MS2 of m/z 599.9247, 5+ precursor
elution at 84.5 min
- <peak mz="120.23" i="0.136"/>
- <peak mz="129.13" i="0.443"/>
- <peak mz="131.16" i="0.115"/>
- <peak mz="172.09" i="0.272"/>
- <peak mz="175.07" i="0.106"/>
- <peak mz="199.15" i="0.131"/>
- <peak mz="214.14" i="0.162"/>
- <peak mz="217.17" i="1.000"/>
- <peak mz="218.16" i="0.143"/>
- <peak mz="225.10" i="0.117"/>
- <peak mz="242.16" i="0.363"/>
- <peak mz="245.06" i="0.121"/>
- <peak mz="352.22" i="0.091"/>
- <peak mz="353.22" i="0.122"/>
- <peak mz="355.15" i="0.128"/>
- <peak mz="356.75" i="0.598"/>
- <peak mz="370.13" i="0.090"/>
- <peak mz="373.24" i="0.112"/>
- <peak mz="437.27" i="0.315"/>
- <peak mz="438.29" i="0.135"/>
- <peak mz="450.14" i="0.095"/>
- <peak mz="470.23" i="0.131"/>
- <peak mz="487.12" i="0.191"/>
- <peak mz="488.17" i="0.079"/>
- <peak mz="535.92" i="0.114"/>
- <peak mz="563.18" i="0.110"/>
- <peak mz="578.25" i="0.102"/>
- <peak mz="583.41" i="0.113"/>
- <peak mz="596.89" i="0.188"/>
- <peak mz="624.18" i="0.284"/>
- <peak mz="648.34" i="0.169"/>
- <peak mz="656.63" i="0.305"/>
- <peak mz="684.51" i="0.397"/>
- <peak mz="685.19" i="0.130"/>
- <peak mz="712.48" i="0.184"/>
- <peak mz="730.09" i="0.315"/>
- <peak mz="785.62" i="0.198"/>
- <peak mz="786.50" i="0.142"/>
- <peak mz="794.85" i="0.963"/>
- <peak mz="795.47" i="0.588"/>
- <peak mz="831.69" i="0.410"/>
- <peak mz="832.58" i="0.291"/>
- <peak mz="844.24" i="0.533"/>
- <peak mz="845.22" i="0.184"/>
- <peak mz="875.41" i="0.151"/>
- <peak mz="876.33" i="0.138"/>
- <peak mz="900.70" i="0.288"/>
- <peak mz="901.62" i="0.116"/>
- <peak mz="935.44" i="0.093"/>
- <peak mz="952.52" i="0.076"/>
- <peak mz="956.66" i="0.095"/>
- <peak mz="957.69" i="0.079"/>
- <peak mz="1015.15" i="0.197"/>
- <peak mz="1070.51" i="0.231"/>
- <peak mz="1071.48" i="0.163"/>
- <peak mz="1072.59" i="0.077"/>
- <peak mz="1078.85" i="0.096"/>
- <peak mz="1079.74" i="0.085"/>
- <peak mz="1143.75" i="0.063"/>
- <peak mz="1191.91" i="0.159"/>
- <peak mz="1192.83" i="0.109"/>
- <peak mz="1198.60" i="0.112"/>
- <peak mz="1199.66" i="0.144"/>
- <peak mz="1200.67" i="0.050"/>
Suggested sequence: MLQIQPEKDIIVEFIKNEDFKYVR
ID confidence: firm
Modifications: none | Matched intensity: 49% | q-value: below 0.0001 | Protein: Pre-mRNA-splicing factor 38A (Prpf38a, Q4FK66) | Residues: 77-100 | Observed mass: 2994.587 Da | Stretches of unproven order: M1-L2, I4-Q5, P6-E7, K8-I10, V12-E13, E18-D19, F20-K21, Y22-V23
Peak labels:
- <peak mz="120.23" i="0.136"/> Imm-F
- <peak mz="129.13" i="0.443"/> unknown
- <peak mz="131.16" i="0.115"/> unknown
- <peak mz="172.09" i="0.272"/> unknown
- <peak mz="175.07" i="0.106"/> y1
- <peak mz="199.15" i="0.131"/> unknown
- <peak mz="214.14" i="0.162"/> unknown
- <peak mz="217.17" i="1.000"/> a2
- <peak mz="218.16" i="0.143"/> unknown
- <peak mz="225.10" i="0.117"/> unknown
- <peak mz="242.16" i="0.363"/> unknown
- <peak mz="245.06" i="0.121"/> b2
- <peak mz="352.22" i="0.091"/> unknown
- <peak mz="353.22" i="0.122"/> unknown
- <peak mz="355.15" i="0.128"/> b3-H2O
- <peak mz="356.75" i="0.598"/> y5++
- <peak mz="370.13" i="0.090"/> unknown
- <peak mz="373.24" i="0.112"/> b3
- <peak mz="437.27" i="0.315"/> y3
- <peak mz="438.29" i="0.135"/> unknown
- <peak mz="450.14" i="0.095"/> unknown
- <peak mz="470.23" i="0.131"/> unknown
- <peak mz="487.12" i="0.191"/> unknown
- <peak mz="488.17" i="0.079"/> unknown
- <peak mz="535.92" i="0.114"/> y8++
- <peak mz="563.18" i="0.110"/> y13+++
- <peak mz="578.25" i="0.102"/> unknown
- <peak mz="583.41" i="0.113"/> unknown
- <peak mz="596.89" i="0.188"/> unknown
- <peak mz="624.18" i="0.284"/> unknown
- <peak mz="648.34" i="0.169"/> unknown
- <peak mz="656.63" i="0.305"/> y10++
- <peak mz="684.51" i="0.397"/> unknown
- <peak mz="685.19" i="0.130"/> unknown
- <peak mz="712.48" i="0.184"/> y5
- <peak mz="730.09" i="0.315"/> y11++
- <peak mz="785.62" i="0.198"/> y12-H2O++
- <peak mz="786.50" i="0.142"/> unknown
- <peak mz="794.85" i="0.963"/> y12++ or y19+++
- <peak mz="795.47" i="0.588"/> unknown
- <peak mz="831.69" i="0.410"/> unknown
- <peak mz="832.58" i="0.291"/> unknown
- <peak mz="844.24" i="0.533"/> y13++
- <peak mz="845.22" i="0.184"/> unknown
- <peak mz="875.41" i="0.151"/> y21+++
- <peak mz="876.33" i="0.138"/> unknown
- <peak mz="900.70" i="0.288"/> y14++
- <peak mz="901.62" i="0.116"/> unknown
- <peak mz="935.44" i="0.093"/> unknown
- <peak mz="952.52" i="0.076"/> unknown
- <peak mz="956.66" i="0.095"/> y7
- <peak mz="957.69" i="0.079"/> unknown
- <peak mz="1015.15" i="0.197"/> unknown
- <peak mz="1070.51" i="0.231"/> y8
- <peak mz="1071.48" i="0.163"/> y8 M+1
- <peak mz="1072.59" i="0.077"/> unknown
- <peak mz="1078.85" i="0.096"/> y17++
- <peak mz="1079.74" i="0.085"/> unknown
- <peak mz="1143.75" i="0.063"/> unknown
- <peak mz="1191.91" i="0.159"/> y19++
- <peak mz="1192.83" i="0.109"/> unknown
- <peak mz="1198.60" i="0.112"/> y9
- <peak mz="1199.66" i="0.144"/> unknown
- <peak mz="1200.67" i="0.050"/> unknown

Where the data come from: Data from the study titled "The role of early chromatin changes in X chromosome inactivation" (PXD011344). Organism: Mus musculus. Sample conditions: strain: TX1072 female embryonic stem cell line or derived clone; material: embryonic stem cell nuclear extract; extract: anti-FLAG immunoprecipitation, on-bead digest. Digestion enzyme: trypsin. The instrument was Orbitrap Fusion, and the fragmentation method was HCD. The fragment scans are low resolution (about ±0.5 m/z).